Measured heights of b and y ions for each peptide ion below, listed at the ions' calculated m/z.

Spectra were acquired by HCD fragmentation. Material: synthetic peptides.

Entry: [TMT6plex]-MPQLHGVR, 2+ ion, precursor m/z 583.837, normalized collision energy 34
175.119	24	y1
274.187	2	y2
331.209	6	y3
361.211	65	b1
403.735	7	y7++
418.736	12	b5++
447.247	26	b6++
468.268	6	y4
496.781	13	b7++
581.352	6	y5
586.322	12	b3
699.406	19	b4
709.410	3	y6
806.463	100	y7
836.465	6	b5
893.486	8	b6
992.555	9	b7

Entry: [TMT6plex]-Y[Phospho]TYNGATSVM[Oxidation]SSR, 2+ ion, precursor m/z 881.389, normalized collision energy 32
175.119	73	y1
262.151	41	y2
349.183	54	y3
473.200	100	b1
496.218	24	y4
574.248	41	b2
595.287	15	y5
682.319	19	y6
737.311	44	b3
783.367	30	y7
851.354	83	b4
854.404	17	y8
908.375	27	b5
911.425	47	y9
979.412	53	b6
1025.468	20	y10
1080.460	17	b7
1167.492	7	b8
1188.531	16	y11
1266.561	15	b9
1289.579	22	y12
1413.596	8	b10
1587.660	7	b12

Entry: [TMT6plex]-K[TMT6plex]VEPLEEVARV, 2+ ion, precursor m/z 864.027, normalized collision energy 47
274.187	14	y2
345.224	60	y3
444.293	34	y4
513.342	39	b5++
573.336	23	y5
577.863	47	b6++
587.428	100	b1
642.384	27	b7++
686.497	28	b2
815.539	30	b3
912.515	34	y8
1041.557	11	y9
1140.626	9	y10
1154.719	9	b6

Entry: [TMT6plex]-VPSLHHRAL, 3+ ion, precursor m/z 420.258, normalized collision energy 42
132.102	3	y1
203.139	1	y2
248.653	3	y4++
317.183	5	y5++
329.239	100	b1
359.240	15	y3
426.291	7	b2
450.766	1	b6++
496.299	47	y4
513.323	40	b3
626.407	7	b4
633.358	16	y5
763.466	2	b5
833.474	2	y7
930.527	1	y8

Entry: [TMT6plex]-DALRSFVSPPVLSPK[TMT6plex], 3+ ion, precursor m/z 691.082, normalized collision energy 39
237.168	12	y2++
343.213	13	b4++
345.197	14	b1
376.276	60	y1
386.729	6	b5++
416.234	12	b2
435.287	2	y6++
460.264	15	b6++
473.328	100	y2
483.813	10	y7++
509.798	6	b7++
529.318	13	b3
553.314	23	b8++
560.361	41	y3
601.840	19	b9++
650.367	25	b10++
673.445	27	y4
699.901	14	b11++
756.443	12	b12++
772.513	7	y5
799.959	2	b13++
828.506	3	y13++
864.024	3	y14++
869.566	17	y6
919.520	7	b6
966.619	9	y7
1018.588	6	b7
1105.620	11	b8
1398.794	3	b11

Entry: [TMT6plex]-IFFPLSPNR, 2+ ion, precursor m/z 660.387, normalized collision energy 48
175.119	56	y1
289.162	3	y2
343.254	100	b1
386.215	30	y3
473.247	15	y4
490.323	100	b2
586.331	5	y5
637.391	83	b3
683.383	28	y6
734.444	5	b4
830.452	9	y7
847.528	4	b5
934.560	2	b6
977.520	13	y8

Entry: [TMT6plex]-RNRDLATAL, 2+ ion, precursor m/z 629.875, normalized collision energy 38
132.102	9	y1
203.139	15	y2
304.187	4	y3
375.224	2	y4
386.225	100	b4++
386.271	10	b1
442.767	13	b5++
478.285	17	b6++
488.308	3	y5
500.314	6	b2
528.809	22	b7++
564.328	35	b8++
603.335	2	y6
656.415	5	b3
759.436	5	y7
771.442	4	b4
873.479	12	y8

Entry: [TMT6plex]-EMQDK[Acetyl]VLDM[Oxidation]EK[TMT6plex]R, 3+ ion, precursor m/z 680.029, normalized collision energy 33
175.119	35	y1
266.692	87	y2++
331.213	22	y3++
359.213	39	b1
404.731	100	y4++
452.226	21	b5++
462.245	7	y5++
490.253	9	b2
501.760	6	b6++
518.787	4	y6++
532.377	5	y2
568.321	2	y7++
618.312	10	b3
653.374	44	y8++
710.887	2	y9++
733.339	45	b4
774.916	2	y10++
808.455	11	y4
840.437	4	y11++
903.444	19	b5
923.482	4	y5
932.483	5	b11++
1002.513	13	b6
1036.566	1	y6
1115.597	4	b7
1230.624	22	b8